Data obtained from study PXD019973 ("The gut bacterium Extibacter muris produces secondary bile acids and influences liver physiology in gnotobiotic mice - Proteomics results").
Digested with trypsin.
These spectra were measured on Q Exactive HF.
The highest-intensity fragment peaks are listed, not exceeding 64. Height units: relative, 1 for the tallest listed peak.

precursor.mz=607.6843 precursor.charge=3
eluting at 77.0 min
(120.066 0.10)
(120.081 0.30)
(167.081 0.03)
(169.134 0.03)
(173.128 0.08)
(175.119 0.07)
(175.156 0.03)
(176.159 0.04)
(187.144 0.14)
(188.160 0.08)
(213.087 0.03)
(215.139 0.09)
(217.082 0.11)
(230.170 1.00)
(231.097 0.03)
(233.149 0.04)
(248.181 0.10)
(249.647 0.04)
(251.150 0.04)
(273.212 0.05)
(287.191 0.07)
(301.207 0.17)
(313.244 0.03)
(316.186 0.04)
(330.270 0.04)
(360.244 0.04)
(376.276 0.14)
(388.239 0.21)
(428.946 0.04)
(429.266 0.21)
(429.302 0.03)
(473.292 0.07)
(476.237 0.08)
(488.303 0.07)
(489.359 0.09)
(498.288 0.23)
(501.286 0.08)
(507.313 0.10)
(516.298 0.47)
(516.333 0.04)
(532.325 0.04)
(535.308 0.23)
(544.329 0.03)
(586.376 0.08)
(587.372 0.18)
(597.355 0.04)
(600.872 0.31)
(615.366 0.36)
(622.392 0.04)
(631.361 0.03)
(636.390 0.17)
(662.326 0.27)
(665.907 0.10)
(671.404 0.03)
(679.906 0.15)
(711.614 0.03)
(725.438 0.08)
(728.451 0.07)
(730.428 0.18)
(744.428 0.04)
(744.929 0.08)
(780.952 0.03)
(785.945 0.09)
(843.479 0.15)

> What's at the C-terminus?
The residue is threonine (T).

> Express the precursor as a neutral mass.
From (m/z − 1.00728) × 3 we get 1820.031 Da.

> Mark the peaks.
* 120.066 = y1 +T
* 233.149 = y2 +L
* 301.207 = b1 +[TMT6plex]-A
* 429.266 = b2 +Q
* 516.298 = b3 +S
* 615.366 = b4 +V
* 728.451 = b5 +I
* 843.479 = b6 +D
* 600.872 = b7^2 +K[TMT6plex]
* 636.390 = b8^2 +A
* 679.906 = b9^2 +S
* 744.428 = b10^2 +E
* 215.139 = y2-H2O
* 316.186 = y3-H2O
* 498.288 = b3-H2O
* 597.355 = b4-H2O
* 785.945 = b11-H2O^2
* 273.212 = a1
* 488.303 = a3
* 587.372 = a4
* 516.333 = int K[TMT6plex]AS
* 544.329 = int DK[TMT6plex]A
* 586.376 = int IDK[TMT6plex]
* 631.361 = int DK[TMT6plex]AS
* 230.170 = cleaved tag

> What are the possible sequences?
[TMT6plex]-AQSVIDK[TMT6plex]ASETLT
Estimated confidence: almost certain
Close rivals: -